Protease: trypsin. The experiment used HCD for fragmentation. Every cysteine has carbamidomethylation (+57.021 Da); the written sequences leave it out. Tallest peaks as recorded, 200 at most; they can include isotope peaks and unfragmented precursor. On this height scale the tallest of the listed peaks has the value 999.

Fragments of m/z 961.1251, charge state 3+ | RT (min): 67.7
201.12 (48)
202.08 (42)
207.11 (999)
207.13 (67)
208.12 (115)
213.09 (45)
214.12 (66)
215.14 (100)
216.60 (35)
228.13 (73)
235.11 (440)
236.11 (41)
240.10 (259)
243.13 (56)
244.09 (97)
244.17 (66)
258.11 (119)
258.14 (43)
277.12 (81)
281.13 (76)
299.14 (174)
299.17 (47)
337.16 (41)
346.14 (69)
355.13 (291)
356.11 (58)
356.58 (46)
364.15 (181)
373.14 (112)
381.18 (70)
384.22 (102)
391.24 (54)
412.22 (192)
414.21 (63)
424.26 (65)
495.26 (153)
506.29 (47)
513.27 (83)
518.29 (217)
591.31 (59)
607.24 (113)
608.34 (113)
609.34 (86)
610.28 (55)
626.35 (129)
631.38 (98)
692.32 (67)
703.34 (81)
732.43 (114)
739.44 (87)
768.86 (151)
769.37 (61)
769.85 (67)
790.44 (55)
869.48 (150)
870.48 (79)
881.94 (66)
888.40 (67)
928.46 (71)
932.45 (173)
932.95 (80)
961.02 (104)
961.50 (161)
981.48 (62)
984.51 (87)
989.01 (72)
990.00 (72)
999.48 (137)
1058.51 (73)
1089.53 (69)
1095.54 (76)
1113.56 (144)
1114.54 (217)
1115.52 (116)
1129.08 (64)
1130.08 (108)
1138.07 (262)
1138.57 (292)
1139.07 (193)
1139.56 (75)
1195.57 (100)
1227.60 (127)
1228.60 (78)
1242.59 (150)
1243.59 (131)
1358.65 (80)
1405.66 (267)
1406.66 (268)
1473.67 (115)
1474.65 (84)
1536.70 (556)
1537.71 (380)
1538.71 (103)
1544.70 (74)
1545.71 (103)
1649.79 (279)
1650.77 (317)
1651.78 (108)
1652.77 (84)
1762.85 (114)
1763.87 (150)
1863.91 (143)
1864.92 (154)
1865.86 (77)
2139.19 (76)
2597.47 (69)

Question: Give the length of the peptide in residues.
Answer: Length: 25 residues.

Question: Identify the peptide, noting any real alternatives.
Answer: SFEQDPSNLTLIMYEEDHTIGNSIK
Confidence: secure

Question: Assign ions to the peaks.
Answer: 518.29 (y(5)+), 631.38 (y(6)+), 732.43 (y(7)+), 869.48 (y(8)+), 984.51 (y(9)+), 1113.56 (y(10)+), 1242.59 (y(11)+), 1405.66 (y(12)+), 703.34 (y(12)++), 1536.70 (y(13)+), 768.86 (y(13)++), 1649.79 (y(14)+), 1762.85 (y(15)+), 881.94 (y(15)++), 1863.91 (y(16)+), 932.45 (y(16)++), 989.01 (y(17)++), 1089.53 (y(19)++), 1138.07 (y(20)++), 1195.57 (y(21)++), 235.11 (b(2)+), 364.15 (b(3)+), 607.24 (b(5)+), 1095.54 (y(10)-H2O+), 1129.08 (y(20)-H2O++), 346.14 (b(3)-H2O+), 207.11 (a(2)+), 201.12 (int(SI)), 202.08 (int(SN)), 213.09 (int(DP)), 215.14 (int(LT)), 228.13 (int(NL)), 240.10 (int(EQ-H2O)), 244.09 (int(QD)), 258.11 (int(EQ)), 277.12 (int(FE)), 281.13 (int(PSN-H2O)), 299.14 (int(PSN)), 355.13 (int(EQD-H2O)), 373.14 (int(EQD)), 412.22 (int(PSNL)), 626.35 (int(PSNLTL)), 208.12 (a(2)+ 13C), 236.11 (b(2)+ 13C), 870.48 (y(8)+ 13C), 932.95 (y(16)++ 13C), 1138.57 (y(20)++ 13C), 1139.07 (y(20)++ 13C2), 1243.59 (y(11)+ 13C), 1406.66 (y(12)+ 13C), 1537.71 (y(13)+ 13C), 1538.71 (y(13)+ 13C2), 1864.92 (y(16)+ 13C)

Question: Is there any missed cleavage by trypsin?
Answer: No site was missed.